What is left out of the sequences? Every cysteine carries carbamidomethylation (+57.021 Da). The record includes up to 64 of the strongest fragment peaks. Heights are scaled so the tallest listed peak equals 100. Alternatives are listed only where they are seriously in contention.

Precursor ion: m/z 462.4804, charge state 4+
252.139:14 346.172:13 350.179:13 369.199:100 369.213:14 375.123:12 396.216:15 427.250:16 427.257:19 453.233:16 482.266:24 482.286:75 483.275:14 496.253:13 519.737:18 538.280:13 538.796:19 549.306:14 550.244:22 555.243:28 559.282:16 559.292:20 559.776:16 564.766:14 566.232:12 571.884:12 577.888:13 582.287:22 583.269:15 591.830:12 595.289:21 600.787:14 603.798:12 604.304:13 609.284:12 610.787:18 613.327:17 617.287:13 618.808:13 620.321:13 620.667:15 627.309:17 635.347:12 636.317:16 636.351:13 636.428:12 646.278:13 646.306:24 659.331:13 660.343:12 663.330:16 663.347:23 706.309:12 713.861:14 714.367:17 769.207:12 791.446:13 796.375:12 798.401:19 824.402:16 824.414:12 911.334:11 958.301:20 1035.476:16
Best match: KYEELKEENAMLGHR
Probability: 0.99
Modified residues: none
Matched intensity: 33%
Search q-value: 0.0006
Protein match: pyruvate, phosphate dikinase (NEF87_001511, A0ABY6HRP1)
Position in protein: 662-676
Neutral mass: 1845.892 Da
Ions assigned:
369.199,y3
482.286,y4
646.306,b5-NH3
550.244,b4
582.287,b9²⁺
798.401,y7
519.737,y9-H2O²⁺
714.367,y12²⁺ M+1
613.327,y5
663.330,b5
396.216,b6²⁺
713.861,y12²⁺
609.284,b10-NH3²⁺

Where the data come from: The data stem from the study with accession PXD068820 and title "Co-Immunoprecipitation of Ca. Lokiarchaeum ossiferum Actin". The sample originates from Candidatus Lokiarchaeum ossiferum. Mild formaldehyde crosslinking, detergent lysis, anti-Lokiactin or IgG magnetic-bead IP; on-bead LysC/trypsin digestion, C18 StageTips; nanoLC (Aurora C18, 60 min gradient) on timsTOF HT in DDA-PASEF mode; FragPipe label-free quantification. The sample: material: formaldehyde-crosslinked cell lysate; treatment: anti-Lokiactin antibody pull-down; extract: immunoprecipitation, on-bead digest. The sample was digested using trypsin. What were the spectra measured on? timsTOF HT.